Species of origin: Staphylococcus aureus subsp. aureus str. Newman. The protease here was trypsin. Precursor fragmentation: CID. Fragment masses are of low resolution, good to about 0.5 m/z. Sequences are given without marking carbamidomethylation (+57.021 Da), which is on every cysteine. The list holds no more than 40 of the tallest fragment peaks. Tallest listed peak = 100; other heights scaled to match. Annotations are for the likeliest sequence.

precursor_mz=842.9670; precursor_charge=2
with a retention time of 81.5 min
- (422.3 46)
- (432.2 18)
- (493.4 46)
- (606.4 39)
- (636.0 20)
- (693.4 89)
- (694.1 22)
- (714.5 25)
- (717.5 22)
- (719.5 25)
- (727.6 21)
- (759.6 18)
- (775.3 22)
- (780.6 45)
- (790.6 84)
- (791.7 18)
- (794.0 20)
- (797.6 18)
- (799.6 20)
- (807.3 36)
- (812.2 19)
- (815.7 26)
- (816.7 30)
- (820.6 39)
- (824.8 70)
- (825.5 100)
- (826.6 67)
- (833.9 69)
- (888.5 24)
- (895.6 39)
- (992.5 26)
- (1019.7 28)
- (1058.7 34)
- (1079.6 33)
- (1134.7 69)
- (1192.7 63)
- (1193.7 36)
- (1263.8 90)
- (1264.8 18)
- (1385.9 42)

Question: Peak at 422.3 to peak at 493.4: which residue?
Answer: Observed difference: 71.1. Matching residue: alanine (A). Residue mass: 71.0.

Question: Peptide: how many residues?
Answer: The peptide has 15 residues.

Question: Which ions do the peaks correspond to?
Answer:
  422.3 y4
  493.4 y5 +A
  606.4 y6 +I
  719.5 y7 +L
  790.6 y8 +A
  1019.7 y10 +ND
  1134.7 y11 +D
  636.0 y12²⁺ +K[+8.0142]
  1385.9 y13 +D
  693.4 y13²⁺
  780.6 b6
  895.6 b7 +D
  1079.6 b9 +AL
  1192.7 b10 +I
  1263.8 b11 +A
  888.5 y9-NH3
  833.9 precursor-H2O²⁺
  791.7 y8 iso1
  1193.7 b10 iso1
  1264.8 b11 iso1

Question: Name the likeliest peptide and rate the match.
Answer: WIDK[+8.0142]DNDALIAPAVK[+8.0142]
Certainty: very strong
Alternatives: none

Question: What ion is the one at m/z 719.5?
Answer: The signal at m/z 719.5 is annotated y7: the last 7 residues (LIAPAVK), charge 1+.